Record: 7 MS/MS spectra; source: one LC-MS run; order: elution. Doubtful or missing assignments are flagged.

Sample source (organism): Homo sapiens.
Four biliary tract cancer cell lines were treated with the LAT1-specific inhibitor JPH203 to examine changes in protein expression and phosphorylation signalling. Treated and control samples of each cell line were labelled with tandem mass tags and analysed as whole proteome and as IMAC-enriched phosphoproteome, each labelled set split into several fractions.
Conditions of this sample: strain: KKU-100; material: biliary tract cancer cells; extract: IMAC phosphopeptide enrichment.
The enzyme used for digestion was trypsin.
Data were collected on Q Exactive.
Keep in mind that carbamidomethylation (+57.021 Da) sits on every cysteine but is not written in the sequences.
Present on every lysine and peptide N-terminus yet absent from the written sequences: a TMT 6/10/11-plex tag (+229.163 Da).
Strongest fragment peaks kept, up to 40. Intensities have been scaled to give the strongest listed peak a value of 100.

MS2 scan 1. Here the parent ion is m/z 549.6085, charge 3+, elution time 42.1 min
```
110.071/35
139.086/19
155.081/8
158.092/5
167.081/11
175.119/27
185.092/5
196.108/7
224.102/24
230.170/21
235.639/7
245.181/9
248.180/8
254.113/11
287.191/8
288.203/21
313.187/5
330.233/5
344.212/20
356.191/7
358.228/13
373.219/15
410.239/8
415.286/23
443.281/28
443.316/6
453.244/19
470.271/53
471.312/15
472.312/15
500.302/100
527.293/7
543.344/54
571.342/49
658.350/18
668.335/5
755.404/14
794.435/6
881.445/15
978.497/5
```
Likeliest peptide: GGVGAPGS(+79.97)PSTPPTR, near certain
Calculated mass: 1645.8028 Da
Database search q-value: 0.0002
Peak assignments:
175.119	y1
373.219	y3
470.271	y4
235.639	y4++
658.350	y6
755.404	y7
287.191	b1
344.212	b2
443.281	b3
500.302	b4
571.342	b5
158.092	y1-NH3
356.191	y3-NH3
453.244	y4-NH3
881.445	y9-H3PO4
978.497	y10-H3PO4
794.435	b8-H3PO4
415.286	a3
543.344	a5
155.081	internal PG
167.081	internal PS-H2O
185.092	internal PS
230.170	cleaved tag

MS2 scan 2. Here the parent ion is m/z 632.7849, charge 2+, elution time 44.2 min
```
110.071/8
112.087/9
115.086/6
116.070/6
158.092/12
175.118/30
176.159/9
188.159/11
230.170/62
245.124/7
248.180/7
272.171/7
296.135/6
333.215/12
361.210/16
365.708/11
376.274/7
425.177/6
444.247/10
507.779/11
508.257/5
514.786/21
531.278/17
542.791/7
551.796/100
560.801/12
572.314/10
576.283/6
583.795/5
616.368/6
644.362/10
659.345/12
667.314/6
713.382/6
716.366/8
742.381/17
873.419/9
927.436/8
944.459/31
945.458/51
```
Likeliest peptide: MM(+15.99)SLS(+79.97)QSR, likely or MM(+15.99)SLSQS(+79.97)R, long shot or MM(+15.99)S(+79.97)LSQSR, long shot
Localization is not certain.
Peak assignments (first sequence):
175.118	y1
361.210	b1
158.092	y1-NH3
245.124	y2-NH3
572.314	y5-H3PO4
659.345	y6-H3PO4
444.247	b2-CH4SO
531.278	b3-CH4SO
644.362	b4-CH4SO
333.215	a1
583.795	precursor-H3PO4++
112.087	Imm-R-NH3
230.170	cleaved tag

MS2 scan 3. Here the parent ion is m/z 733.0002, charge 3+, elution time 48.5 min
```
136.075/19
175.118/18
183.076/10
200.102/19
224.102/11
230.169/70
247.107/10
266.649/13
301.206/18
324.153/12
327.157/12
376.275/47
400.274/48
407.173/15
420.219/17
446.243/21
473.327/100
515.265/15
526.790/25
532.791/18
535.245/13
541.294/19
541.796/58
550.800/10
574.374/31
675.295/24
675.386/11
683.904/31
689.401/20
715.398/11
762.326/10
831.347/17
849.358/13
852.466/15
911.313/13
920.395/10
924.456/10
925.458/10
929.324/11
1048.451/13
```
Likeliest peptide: TDS(+79.97)CSSAQAQYDTPK, very likely or TDSCS(+79.97)SAQAQYDTPK, long shot
Localization is not certain.
Calculated mass: 2195.9812 Da
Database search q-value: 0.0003
Peak assignments (first sequence):
376.275	y1
473.327	y2
574.374	y3
689.401	y4
852.466	y5
446.243	b2
515.265	b3-H3PO4
675.295	b4-H3PO4
762.326	b5-H3PO4
849.358	b6-H3PO4
929.324	b6-H2O
920.395	b7-H3PO4
1048.451	b8-H3PO4
200.102	internal AQ
136.075	Imm-Y
230.169	cleaved tag

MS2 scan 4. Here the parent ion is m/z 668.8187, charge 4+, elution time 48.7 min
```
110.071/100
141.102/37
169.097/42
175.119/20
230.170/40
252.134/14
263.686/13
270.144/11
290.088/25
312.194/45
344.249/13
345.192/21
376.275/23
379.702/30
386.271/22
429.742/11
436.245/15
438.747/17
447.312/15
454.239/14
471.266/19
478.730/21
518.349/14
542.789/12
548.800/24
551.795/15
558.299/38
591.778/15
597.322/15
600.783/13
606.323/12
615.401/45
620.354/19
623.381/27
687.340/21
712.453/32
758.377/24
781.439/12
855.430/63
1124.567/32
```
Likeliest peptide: RPAS(+79.97)PSS(+79.97)PEHLPATPAESPAQR, likely or RPAS(+79.97)PS(+79.97)SPEHLPATPAESPAQR, long shot
Localization is not certain.
Peak assignments (first sequence):
175.119	y1
471.266	y4
558.299	y5
687.340	y6
758.377	y7
855.430	y8
1124.567	y11
386.271	b1
454.239	y4-NH3
623.381	b4-H3PO4
312.194	b4-H3PO4++
600.783	b9-H3PO4++
141.102	internal PA-CO
169.097	internal PA
252.134	internal PAT-H2O
270.144	internal PAT
110.071	Imm-H
230.170	cleaved tag

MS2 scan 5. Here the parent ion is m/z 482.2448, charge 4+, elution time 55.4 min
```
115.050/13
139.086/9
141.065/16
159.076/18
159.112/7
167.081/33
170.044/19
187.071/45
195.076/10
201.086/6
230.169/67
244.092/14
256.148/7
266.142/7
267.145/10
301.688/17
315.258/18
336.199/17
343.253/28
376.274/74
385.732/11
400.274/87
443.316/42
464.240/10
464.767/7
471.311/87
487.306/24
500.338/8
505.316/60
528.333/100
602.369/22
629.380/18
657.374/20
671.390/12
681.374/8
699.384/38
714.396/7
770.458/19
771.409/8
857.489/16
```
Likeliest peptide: LGAGEGGEASVS(+79.97)PEK, near certain
Calculated mass: 1924.9549 Da
Peak assignments:
376.274	y1
505.316	y2
602.369	y3
301.688	y3++
343.253	b1
400.274	b2
471.311	b3
528.333	b4
657.374	b5
714.396	b6
487.306	y2-H2O
671.390	y4-H3PO4
336.199	y4-H3PO4++
770.458	y5-H3PO4
385.732	y5-H3PO4++
857.489	y6-H3PO4
464.767	y7-H3PO4++
315.258	a1
443.316	a3
500.338	a4
629.380	a5
115.050	internal GG
141.065	internal AS-H2O
159.076	internal AS
187.071	internal GE
201.086	internal EA
244.092	internal GEG
230.169	cleaved tag

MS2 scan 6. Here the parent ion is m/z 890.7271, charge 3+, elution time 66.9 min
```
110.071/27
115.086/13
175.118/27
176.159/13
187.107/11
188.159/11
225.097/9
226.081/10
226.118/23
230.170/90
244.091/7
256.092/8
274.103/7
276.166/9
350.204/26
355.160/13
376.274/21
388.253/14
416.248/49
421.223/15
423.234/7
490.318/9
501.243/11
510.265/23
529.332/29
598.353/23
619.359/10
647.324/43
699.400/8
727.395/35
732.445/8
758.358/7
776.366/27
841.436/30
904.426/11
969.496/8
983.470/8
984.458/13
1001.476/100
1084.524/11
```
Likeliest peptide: WIS(+79.97)ENQDSADVDPQEHSFTR, near certain
Calculated mass: 2669.1598 Da
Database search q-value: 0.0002
Peak assignments:
175.118	y1
276.166	y2
423.234	y3
510.265	y4
647.324	y5
776.366	y6
904.426	y7
1001.476	y8
501.243	y8++
416.248	b1
529.332	b2
758.358	y6-H2O
983.470	y8-H2O
984.458	y8-NH3
598.353	b3-H3PO4
727.395	b4-H3PO4
841.436	b5-H3PO4
969.496	b6-H3PO4
1084.524	b7-H3PO4
388.253	a1
225.097	internal HS
226.081	internal EN-H2O
226.118	internal PQ
244.091	internal EN
256.092	internal DSA-H2O
274.103	internal DSA
355.160	internal PQE
110.071	Imm-H
230.170	cleaved tag

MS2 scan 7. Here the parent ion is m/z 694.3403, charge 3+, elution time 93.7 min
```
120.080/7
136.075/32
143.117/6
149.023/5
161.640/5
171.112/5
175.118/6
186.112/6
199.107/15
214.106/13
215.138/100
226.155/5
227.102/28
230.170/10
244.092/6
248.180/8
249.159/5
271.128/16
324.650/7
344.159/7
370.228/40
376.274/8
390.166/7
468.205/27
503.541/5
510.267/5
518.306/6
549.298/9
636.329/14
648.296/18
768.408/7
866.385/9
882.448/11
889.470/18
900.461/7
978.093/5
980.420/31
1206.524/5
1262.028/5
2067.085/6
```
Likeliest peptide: GT(+79.97)PTAENPEYLGLDVPV, very likely
Calculated mass: 2079.9969 Da
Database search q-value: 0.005
Peak assignments:
215.138	y2
468.205	b2
866.385	b6
980.420	b7
1206.524	b9
370.228	b2-H3PO4
648.296	b4-H2O
768.408	b6-H3PO4
882.448	b7-H3PO4
143.117	internal LG-CO
171.112	internal LG
199.107	internal PT
227.102	internal PE
244.092	internal EN
390.166	internal PEY
136.075	Imm-Y
230.170	cleaved tag